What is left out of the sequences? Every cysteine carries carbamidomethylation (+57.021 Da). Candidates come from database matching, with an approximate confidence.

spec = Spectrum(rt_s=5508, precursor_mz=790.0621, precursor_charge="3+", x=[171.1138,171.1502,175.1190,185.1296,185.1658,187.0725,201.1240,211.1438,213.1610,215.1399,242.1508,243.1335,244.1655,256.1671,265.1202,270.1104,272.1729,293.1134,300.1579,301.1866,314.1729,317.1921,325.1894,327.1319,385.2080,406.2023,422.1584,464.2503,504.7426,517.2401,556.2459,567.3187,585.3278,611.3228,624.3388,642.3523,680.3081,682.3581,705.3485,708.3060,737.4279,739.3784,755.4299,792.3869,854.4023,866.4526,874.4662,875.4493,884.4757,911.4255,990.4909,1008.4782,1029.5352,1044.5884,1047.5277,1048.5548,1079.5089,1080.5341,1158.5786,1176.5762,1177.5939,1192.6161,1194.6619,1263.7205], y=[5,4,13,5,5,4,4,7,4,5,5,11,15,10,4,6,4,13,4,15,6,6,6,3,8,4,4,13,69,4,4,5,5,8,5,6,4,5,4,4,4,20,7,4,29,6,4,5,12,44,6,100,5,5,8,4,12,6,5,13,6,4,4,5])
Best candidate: AALESLGLEYELAPGDGAFYGPK [0.99]
Calculated mass: 2367.1634 Da | Error: +0.4 ppm | Matched intensity: 78% | Cleavages seen: 18 of 22 | Protein match: Threonine--tRNA ligase (thrS, Q1D6E3) | Position in protein: 450-472
Fragment assignments: 244.17 is y_2 | 301.19 is y_3 | 464.25 is y_4 | 611.32 is y_5 | 682.36 is y_6 | 739.38 is y_7 | 854.40 is y_8 | 911.43 is y_9 | 1008.48 is y_10 | 504.74 is y_10++ | 1079.51 is y_11 | 256.17 is b_3 | 385.21 is b_4 | 585.33 is b_6 | 642.35 is b_7 | 755.43 is b_8 | 884.48 is b_9 | 1047.53 is b_10 | 1176.58 is b_11 | 567.32 is b_6-H2O | 624.34 is b_7-H2O | 737.43 is b_8-H2O | 866.45 is b_9-H2O | 1029.54 is b_10-H2O | 1158.58 is b_11-H2O | 171.11 is int. LG | 185.13 is int. AL | 201.12 is int. SL | 215.14 is int. LE-CO | 243.13 is int. LE | 265.12 is int. EY-CO | 270.11 is int. PGD | 293.11 is int. EY | 300.16 is int. GLE | 314.17 is int. ALE | 327.13 is int. PGDG | 422.16 is int. EYE

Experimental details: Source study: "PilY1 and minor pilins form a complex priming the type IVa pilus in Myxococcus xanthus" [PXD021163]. Sample origin: Myxococcus xanthus DK 1622. The digestion used trypsin. MS used: Q Exactive.